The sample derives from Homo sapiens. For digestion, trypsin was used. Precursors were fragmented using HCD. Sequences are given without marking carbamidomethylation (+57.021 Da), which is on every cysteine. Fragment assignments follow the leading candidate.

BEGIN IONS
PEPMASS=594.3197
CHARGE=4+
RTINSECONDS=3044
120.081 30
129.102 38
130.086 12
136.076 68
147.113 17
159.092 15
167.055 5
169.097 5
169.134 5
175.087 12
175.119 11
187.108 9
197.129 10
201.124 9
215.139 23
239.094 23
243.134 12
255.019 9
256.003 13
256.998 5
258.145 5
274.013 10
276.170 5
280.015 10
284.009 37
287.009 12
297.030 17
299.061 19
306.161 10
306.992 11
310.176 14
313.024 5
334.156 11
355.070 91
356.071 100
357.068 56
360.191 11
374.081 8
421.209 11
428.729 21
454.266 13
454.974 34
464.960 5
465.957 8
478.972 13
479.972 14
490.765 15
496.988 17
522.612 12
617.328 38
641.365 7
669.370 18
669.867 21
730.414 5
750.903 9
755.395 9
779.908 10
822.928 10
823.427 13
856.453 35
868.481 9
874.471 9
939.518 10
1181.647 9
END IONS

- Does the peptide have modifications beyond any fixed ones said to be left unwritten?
  Modifications to report: none.

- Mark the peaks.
  129.102 y1-H2O | 130.086 y1-NH3 | 136.076 imm Y | 147.113 y1 | 169.097 b3-H2O(2+) | 258.145 b2 | 310.176 y2 | 360.191 internal-PVY | 421.209 y3-H2O | 428.729 b8-H2O(2+) | 454.266 b4 | 617.328 b5 | 669.370 y12(2+) | 669.867 y12(2+) isotope | 730.414 b6 | 750.903 y13(2+) | 755.395 y6 | 822.928 y15(2+) | 823.427 y15(2+) isotope | 856.453 b8-H2O | 868.481 y7 | 874.471 b8 | 939.518 y8 | 1181.647 y10

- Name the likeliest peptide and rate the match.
  - KEPVYLSGYGVELAIKSTEYK, 0.99

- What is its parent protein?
  UDP-glucose:glycoprotein glucosyltransferase 1 (UGGT1, Q9NYU2), residues 236 to 256.